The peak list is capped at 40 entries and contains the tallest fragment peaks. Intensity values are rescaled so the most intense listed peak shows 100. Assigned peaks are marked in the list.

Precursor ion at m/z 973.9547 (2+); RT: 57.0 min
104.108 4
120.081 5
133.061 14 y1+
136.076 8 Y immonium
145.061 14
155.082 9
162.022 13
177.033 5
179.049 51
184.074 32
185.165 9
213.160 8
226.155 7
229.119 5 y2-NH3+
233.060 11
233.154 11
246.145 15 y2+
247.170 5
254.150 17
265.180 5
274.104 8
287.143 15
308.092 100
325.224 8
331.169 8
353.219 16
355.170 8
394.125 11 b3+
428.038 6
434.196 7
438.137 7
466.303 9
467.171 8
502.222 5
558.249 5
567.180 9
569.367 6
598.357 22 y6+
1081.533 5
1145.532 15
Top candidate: YDDIANSEENPTPGVVIN (tentative, 60%)
Precursor neutral mass: 1945.895 Da

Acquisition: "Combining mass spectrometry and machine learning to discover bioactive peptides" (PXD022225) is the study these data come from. Species of origin: Mus musculus. Sample preparation did not include digestion with a protease. Ion dissociation was performed by HCD.